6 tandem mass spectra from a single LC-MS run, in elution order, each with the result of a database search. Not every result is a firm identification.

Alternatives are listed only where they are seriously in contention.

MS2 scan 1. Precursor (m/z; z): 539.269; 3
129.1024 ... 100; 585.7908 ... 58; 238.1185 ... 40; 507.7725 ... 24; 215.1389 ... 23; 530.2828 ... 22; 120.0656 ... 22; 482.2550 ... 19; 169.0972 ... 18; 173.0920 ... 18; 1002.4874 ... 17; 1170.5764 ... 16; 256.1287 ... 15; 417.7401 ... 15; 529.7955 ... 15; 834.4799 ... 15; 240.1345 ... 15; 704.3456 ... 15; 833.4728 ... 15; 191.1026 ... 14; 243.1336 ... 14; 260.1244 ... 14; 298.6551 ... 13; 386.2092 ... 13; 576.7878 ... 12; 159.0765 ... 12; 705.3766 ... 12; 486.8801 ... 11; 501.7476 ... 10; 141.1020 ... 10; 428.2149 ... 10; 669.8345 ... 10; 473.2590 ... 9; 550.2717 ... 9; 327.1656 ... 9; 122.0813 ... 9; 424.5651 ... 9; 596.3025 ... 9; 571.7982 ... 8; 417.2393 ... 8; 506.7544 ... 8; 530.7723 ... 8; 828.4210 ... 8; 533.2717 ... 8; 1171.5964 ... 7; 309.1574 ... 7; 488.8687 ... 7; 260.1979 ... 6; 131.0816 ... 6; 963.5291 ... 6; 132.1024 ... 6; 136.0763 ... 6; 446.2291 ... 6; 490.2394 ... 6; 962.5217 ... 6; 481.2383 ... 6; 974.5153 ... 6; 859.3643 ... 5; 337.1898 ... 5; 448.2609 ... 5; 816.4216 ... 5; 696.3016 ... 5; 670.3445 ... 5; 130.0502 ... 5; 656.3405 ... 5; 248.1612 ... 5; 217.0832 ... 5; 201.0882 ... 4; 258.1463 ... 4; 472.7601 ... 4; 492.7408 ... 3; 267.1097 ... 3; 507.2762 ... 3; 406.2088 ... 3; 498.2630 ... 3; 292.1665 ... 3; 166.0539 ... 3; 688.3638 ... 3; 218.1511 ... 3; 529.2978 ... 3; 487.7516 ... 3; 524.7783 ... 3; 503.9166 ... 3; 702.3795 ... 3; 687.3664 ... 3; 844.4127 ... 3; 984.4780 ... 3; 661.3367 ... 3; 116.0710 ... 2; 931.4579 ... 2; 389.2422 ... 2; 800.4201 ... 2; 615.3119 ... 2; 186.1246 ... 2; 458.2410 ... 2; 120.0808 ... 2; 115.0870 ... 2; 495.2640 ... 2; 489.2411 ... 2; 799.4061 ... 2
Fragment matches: 120.0656 is y1 +T | 191.1026 is y2 +A | 446.2291 is y5 +PAS | 615.3119 is b6 | 844.4127 is b9 +ASA | 931.4579 is b10 +S | 1002.4874 is b11 +A | 501.7476 is b11 2+ | 550.2717 is b12 2+ +P | 1170.5764 is b13 +A | 585.7908 is b13 2+ | 669.8345 is b15 2+ +PA | 173.0920 is y2-H2O | 260.1244 is y3-H2O | 428.2149 is y5-H2O | 596.3025 is y7-H2O | 984.4780 is b11-H2O | 492.7408 is b11-H2O 2+ | 576.7878 is b13-H2O 2+ | 704.3456 is b16-H2O 2+ | 816.4216 is a9 | 533.2717 is p-H2O 3+ | 238.1185 is internal SAP-H2O | 240.1345 is internal APA | 256.1287 is internal SAP | 327.1656 is internal ASAP | 337.1898 is internal APAP
Likeliest peptide: GDKADKASASAPAPASAT - 0.99
Chemical formula: C66H110N20O27
Calculated monoisotopic mass: 1614.7849 Da
From protein: Integral membrane protein 2C (ITM2C, Q9NQX7)
Location: 15-32
Taxon: Homo sapiens
Precursor neutral mass: 1614.785 Da
Likely interfering peptide: IEKSTQEKL, charge 2, m/z 538.30; its peaks: 132.1024 is y1 | 243.1336 is b2 | 260.1979 is y2 | 389.2422 is y3 | 687.3664 is b6 | 705.3766 is y6 | 833.4728 is y7 | 962.5217 is y8

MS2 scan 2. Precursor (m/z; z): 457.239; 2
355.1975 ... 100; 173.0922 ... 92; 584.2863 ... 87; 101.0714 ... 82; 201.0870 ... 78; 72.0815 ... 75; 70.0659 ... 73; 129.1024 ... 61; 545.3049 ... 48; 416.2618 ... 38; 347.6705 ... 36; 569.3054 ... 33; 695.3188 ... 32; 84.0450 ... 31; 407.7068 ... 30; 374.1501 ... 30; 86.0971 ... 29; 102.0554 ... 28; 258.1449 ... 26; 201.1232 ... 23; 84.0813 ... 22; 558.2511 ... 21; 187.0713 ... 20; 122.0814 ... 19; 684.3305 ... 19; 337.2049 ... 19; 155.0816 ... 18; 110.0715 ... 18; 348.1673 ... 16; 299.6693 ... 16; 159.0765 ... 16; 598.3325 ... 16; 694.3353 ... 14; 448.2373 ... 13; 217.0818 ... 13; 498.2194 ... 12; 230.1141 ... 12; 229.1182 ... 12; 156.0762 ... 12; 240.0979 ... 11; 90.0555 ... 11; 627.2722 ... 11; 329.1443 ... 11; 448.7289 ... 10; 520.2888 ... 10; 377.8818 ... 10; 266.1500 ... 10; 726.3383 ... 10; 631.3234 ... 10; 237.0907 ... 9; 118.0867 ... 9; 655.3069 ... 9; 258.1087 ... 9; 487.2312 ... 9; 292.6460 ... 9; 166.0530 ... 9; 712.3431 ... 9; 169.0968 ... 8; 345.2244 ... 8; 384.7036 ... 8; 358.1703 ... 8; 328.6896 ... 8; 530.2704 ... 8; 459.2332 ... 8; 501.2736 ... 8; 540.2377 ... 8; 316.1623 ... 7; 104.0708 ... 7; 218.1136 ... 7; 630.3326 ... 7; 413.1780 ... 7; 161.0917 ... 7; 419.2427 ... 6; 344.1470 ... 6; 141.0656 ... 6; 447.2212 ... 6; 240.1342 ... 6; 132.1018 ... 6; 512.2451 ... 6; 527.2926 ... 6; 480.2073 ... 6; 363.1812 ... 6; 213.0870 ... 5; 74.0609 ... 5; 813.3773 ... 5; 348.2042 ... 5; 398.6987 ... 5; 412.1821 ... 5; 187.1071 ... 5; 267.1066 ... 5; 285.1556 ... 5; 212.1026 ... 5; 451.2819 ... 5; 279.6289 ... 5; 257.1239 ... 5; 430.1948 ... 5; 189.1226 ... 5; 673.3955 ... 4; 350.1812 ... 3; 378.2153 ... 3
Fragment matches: 118.0867 is y1 +V | 189.1226 is y2 +A | 345.2244 is y3 +R | 416.2618 is y4 +A | 545.3049 is y5 +E | 673.3955 is y6 +K | 337.2049 is y6 2+ | 498.2194 is b4 | 363.1812 is b6 2+ +AR | 398.6987 is b7 2+ +A | 527.2926 is y5-H2O | 328.6896 is y6-NH3 2+ | 480.2073 is b4-H2O | 84.0450 is a1 | 213.0870 is a2 | 448.2373 is p-H2O 2+ | 448.7289 is p-NH3 2+ | 72.0815 is imm V | 84.0813 is imm K-NH3 | 101.0714 is imm Q | 102.0554 is imm E
Likeliest peptide: [Gln->pyro-Glu]-QEKEARAV - 0.95
Chemical formula: C38H64N12O14
Calculated monoisotopic mass: 912.4665 Da
From protein: Exosome complex component RRP46 (EXOSC5, Q9NQT4)
Location: 173-180
Taxon: Homo sapiens
Precursor neutral mass: 912.463 Da
Likely interfering peptide: AETQQPPAA, charge 2, m/z 456.73; its peaks: 90.0555 is y1 | 161.0917 is y2 | 201.0870 is b2 | 258.1449 is y3 | 355.1975 is y4 | 430.1948 is b4 | 558.2511 is b5 | 655.3069 is b6

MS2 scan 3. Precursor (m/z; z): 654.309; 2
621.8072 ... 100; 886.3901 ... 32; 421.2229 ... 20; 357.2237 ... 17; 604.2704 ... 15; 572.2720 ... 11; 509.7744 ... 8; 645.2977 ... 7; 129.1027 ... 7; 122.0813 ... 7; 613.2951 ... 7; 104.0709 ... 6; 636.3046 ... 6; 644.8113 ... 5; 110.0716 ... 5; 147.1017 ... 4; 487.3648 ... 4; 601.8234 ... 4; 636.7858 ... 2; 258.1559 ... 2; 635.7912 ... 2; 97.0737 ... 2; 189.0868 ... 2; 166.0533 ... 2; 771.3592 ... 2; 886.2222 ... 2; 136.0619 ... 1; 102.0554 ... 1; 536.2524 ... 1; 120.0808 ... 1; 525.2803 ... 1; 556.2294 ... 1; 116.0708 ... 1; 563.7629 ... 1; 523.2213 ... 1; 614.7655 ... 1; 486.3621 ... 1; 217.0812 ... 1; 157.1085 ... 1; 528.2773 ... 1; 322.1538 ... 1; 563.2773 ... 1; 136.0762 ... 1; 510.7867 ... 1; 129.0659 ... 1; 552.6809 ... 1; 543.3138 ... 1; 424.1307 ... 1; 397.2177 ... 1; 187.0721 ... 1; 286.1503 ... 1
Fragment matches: no ion series assigned
Likeliest peptide: no peptide assigned
Precursor neutral mass: 1306.603 Da

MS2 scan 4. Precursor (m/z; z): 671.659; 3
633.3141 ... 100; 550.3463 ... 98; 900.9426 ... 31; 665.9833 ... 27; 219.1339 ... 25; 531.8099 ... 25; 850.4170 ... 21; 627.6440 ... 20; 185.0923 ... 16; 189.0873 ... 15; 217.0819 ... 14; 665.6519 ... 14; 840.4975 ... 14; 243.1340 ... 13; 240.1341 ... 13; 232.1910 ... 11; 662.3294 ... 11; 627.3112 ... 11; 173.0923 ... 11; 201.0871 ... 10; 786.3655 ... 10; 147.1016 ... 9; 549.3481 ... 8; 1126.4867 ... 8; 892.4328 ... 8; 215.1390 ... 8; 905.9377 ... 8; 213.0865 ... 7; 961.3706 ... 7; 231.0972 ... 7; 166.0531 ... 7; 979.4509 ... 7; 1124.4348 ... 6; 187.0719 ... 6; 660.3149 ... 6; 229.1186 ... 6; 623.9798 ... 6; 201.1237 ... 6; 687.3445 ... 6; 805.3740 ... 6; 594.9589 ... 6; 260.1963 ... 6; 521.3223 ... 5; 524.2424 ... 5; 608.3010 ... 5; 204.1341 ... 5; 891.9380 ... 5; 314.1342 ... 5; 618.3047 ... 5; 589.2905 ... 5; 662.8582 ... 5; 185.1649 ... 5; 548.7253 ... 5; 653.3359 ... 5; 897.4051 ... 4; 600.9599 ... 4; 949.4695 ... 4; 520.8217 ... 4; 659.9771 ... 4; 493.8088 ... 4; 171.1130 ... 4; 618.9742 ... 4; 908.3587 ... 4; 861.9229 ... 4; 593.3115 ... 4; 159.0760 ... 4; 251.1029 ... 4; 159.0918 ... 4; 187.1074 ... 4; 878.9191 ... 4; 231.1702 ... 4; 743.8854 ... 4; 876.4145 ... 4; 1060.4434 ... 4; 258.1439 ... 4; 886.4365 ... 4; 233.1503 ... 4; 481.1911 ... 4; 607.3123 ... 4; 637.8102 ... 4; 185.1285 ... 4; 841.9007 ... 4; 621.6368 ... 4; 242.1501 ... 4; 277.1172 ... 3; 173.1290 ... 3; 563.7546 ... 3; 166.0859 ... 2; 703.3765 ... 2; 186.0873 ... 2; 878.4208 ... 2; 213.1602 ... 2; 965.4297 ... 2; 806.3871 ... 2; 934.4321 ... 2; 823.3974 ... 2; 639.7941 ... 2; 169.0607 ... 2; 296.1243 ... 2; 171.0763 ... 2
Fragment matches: no ion series assigned
Likeliest peptide: unidentified
Precursor neutral mass: 2011.955 Da

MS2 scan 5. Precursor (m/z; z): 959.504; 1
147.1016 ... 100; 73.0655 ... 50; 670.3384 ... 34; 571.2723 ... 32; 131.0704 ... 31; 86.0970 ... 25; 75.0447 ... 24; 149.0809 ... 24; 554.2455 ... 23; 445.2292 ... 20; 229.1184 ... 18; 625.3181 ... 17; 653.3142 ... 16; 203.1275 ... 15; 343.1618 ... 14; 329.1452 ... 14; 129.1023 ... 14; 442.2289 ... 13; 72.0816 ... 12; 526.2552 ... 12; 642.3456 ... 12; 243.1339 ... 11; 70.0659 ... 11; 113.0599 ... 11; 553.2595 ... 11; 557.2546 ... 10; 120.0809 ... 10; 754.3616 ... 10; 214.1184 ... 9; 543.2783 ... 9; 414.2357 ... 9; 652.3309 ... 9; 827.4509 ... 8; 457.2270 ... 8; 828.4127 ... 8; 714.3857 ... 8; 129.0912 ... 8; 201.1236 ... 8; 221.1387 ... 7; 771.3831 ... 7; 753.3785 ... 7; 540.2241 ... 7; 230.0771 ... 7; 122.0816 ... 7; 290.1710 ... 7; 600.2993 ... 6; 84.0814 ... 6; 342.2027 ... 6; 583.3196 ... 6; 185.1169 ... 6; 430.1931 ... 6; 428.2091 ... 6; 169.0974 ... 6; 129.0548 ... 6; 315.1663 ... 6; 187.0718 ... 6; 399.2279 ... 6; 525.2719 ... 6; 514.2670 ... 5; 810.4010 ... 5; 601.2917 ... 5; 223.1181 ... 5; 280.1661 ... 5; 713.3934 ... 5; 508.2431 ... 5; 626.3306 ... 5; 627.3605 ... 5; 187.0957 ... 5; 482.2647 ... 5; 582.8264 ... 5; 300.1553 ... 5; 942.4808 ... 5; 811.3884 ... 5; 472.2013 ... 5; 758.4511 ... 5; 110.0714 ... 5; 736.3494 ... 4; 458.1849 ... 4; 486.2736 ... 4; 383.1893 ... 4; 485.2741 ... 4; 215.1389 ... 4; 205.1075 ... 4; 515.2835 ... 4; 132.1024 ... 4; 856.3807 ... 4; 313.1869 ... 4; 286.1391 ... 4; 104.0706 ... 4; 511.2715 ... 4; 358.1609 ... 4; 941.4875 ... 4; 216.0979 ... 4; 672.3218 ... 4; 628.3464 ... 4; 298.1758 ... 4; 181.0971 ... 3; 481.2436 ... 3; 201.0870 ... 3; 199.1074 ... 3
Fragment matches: 132.1024 is y1 +L | 290.1710 is y3 +TG | 229.1184 is b2 +VE | 342.2027 is b3 +L | 457.2270 is b4 +D | 571.2723 is b5 +N | 670.3384 is b6 +V | 771.3831 is b7 +T | 828.4127 is b8 +G | 485.2741 is y5-H2O | 600.2993 is y6-H2O | 601.2917 is y6-NH3 | 713.3934 is y7-H2O | 553.2595 is b5-H2O | 554.2455 is b5-NH3 | 652.3309 is b6-H2O | 653.3142 is b6-NH3 | 753.3785 is b7-H2O | 754.3616 is b7-NH3 | 810.4010 is b8-H2O | 811.3884 is b8-NH3 | 201.1236 is a2 | 543.2783 is a5 | 642.3456 is a6 | 941.4875 is p-H2O | 942.4808 is p-NH3 | 315.1663 is internal NVT | 329.1452 is internal DNV | 343.1618 is internal LDN | 358.1609 is internal ELD | 430.1931 is internal DNVT | 442.2289 is internal LDNV | 472.2013 is internal ELDN | 72.0816 is imm V | 86.0970 is imm L/I
Likeliest peptide: VELDNVTGL - 0.95
Chemical formula: C41H70N10O16
Calculated monoisotopic mass: 958.4971 Da
From protein: Myosin-9 (MYH9, P35579)
Location: 1280-1288
Taxon: Homo sapiens
Precursor neutral mass: 958.497 Da

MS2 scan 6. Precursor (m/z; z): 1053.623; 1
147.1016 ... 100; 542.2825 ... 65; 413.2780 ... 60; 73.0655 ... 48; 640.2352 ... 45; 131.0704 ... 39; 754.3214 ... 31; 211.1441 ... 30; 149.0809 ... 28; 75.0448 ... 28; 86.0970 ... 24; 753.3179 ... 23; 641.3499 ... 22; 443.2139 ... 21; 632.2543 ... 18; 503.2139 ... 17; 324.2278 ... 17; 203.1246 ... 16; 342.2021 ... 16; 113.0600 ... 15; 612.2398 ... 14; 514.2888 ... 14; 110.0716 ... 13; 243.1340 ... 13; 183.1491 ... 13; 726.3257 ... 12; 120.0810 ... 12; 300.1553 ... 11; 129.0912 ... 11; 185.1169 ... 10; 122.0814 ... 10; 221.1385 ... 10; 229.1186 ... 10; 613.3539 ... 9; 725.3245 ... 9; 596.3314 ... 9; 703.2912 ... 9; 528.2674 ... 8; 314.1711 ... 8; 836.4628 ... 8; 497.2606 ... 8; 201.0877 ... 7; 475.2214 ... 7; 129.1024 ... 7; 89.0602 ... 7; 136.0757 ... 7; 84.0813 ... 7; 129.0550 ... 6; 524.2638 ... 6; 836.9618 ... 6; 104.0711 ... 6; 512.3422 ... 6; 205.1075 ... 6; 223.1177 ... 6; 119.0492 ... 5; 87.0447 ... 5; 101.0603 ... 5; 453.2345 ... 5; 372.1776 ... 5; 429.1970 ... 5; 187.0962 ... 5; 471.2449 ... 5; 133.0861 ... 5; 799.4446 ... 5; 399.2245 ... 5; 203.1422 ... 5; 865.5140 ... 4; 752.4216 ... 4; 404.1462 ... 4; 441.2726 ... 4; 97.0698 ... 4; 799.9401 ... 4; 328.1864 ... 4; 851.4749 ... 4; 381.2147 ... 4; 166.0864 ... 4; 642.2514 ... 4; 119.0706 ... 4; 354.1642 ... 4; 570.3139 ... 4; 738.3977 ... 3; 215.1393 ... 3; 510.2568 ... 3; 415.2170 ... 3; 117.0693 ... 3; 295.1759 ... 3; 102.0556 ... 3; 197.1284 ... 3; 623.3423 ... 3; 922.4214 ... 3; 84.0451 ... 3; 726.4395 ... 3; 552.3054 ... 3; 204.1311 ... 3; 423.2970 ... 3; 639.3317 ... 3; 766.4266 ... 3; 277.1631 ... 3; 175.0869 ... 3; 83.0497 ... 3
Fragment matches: 203.1422 is y2 +IA | 413.2780 is y4 +PI | 512.3422 is y5 +V | 201.0877 is b2 +AE | 314.1711 is b3 +L | 443.2139 is b4 +E | 542.2825 is b5 +V | 641.3499 is b6 +V | 738.3977 is b7 +P | 851.4749 is b8 +I | 524.2638 is b5-H2O | 623.3423 is b6-H2O | 415.2170 is a4 | 514.2888 is a5 | 613.3539 is a6 | 324.2278 is internal PII | 328.1864 is internal EVV | 342.2021 is internal LEV | 354.1642 is internal ELE-H2O | 372.1776 is internal ELE | 423.2970 is internal VPII | 441.2726 is internal LEVV | 471.2449 is internal ELEV | 84.0451 is imm E-H2O | 86.0970 is imm L/I | 102.0556 is imm E
Likeliest peptide: AELEVVPIIA - 0.95
Chemical formula: C49H84N10O15
Calculated monoisotopic mass: 1052.6118 Da
From protein: Cdc42-interacting protein 4 (TRIP10, Q15642)
Location: 237-246
Taxon: Homo sapiens
Precursor neutral mass: 1052.616 Da

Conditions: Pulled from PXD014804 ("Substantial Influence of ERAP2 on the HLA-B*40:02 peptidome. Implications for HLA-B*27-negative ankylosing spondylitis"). The sample was taken from Homo sapiens. The sample: strain: HMy2.C1R transfected with HLA-B*40:02; material: B lymphoblastoid cells; extract: HLA class I-bound peptides (W6/32 immunoaffinity, acid elution). Prep note: protease digestion skipped. Peptides were fragmented with HCD and the spectra were recorded on Q Exactive.